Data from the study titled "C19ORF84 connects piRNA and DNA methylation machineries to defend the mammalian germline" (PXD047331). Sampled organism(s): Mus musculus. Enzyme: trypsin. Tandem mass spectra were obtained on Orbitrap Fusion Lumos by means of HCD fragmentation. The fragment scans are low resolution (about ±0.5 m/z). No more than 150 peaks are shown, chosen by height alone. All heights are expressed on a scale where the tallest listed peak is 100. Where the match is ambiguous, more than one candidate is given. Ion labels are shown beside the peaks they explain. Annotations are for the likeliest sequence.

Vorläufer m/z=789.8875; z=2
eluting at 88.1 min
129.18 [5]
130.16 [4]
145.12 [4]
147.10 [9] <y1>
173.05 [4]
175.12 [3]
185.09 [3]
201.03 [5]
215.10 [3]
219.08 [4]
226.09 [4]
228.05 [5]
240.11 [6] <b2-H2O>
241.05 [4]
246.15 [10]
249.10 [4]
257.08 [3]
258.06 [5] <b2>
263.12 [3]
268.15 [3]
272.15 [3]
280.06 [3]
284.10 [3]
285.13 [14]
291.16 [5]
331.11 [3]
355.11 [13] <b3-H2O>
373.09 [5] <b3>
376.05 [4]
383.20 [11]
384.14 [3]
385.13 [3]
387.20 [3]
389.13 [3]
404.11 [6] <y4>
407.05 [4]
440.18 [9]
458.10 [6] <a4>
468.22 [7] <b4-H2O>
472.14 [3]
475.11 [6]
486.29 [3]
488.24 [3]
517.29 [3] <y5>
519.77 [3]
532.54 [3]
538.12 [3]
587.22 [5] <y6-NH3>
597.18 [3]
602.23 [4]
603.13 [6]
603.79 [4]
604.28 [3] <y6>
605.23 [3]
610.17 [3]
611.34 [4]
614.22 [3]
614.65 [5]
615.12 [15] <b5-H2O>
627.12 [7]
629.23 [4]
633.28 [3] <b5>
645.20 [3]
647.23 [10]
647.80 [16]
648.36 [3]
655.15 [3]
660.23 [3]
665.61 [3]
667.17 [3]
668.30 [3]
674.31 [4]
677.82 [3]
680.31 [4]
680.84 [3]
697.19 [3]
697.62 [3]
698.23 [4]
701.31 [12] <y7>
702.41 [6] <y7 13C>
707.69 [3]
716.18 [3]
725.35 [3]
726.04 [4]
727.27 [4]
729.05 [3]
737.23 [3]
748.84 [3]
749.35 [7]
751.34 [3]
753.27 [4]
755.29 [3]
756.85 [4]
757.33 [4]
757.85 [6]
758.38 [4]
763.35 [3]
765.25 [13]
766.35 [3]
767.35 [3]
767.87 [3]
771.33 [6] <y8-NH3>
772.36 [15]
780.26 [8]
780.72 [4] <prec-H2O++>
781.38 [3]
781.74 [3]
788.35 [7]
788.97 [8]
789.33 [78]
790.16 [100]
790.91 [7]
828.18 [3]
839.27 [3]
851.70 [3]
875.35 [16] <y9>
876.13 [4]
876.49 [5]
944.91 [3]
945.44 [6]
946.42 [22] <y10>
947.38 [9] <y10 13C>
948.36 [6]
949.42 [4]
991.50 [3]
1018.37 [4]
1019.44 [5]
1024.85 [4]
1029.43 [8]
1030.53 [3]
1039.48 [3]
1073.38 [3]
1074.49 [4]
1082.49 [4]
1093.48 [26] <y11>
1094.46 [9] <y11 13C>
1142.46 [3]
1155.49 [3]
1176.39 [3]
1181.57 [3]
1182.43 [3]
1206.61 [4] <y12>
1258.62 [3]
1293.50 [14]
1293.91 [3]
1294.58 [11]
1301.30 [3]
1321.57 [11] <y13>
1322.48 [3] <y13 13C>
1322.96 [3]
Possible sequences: {"EQDIM(ox)ASSPSLSGIK": 0.99}
Mods: oxidation on M5; Molecular formula: C65H111N17O26S; Precursor mass error: -0.2 ppm; Bond coverage: 10 of 14; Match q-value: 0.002; Organism: Mus musculus; Neutral mass: 1577.760 Da